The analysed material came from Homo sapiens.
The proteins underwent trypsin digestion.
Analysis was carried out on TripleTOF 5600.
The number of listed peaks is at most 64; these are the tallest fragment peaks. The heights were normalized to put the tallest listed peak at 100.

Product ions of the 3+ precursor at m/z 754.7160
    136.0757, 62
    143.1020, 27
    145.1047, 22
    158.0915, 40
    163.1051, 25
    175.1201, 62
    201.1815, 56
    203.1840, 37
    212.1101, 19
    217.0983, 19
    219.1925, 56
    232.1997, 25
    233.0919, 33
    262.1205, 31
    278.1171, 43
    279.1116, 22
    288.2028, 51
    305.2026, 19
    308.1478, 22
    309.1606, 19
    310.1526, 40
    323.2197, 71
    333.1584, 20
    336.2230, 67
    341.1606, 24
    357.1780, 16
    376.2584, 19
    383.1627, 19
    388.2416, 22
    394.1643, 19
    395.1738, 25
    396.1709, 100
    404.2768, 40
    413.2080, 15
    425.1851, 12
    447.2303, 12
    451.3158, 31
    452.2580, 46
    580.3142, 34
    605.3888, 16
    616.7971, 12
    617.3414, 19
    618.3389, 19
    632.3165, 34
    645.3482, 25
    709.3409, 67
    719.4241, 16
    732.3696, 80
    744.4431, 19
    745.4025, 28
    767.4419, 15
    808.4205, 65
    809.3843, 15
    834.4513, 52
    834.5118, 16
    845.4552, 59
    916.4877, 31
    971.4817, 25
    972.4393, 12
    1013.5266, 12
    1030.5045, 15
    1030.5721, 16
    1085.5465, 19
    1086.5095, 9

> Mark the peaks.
{"y6": 732.3696, "b3": 709.3409, "b4": 808.4205, "y1": 175.1201, "Imm-Y": 136.0757, "y7": 845.4552, "y2": 288.2028, "y1-NH3": 158.0915, "b2": 580.3142, "y8": 916.4877, "b5": 971.4817, "internal-FNA": 333.1584, "internal-QEV": 357.1780, "internal-YNF": 425.1851}

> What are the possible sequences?
  [iTRAQ8plex]-M[Oxidation]QEVYNFNAINNSEIR, probability 90%

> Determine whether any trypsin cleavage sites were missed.
No missed cleavages.

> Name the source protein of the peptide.
Leukotriene A-4 hydrolase (LTA4H, P09960), residues 521 to 536.

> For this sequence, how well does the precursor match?
The theoretical value, m/z 754.7091, yields a relative error of +9.2 ppm.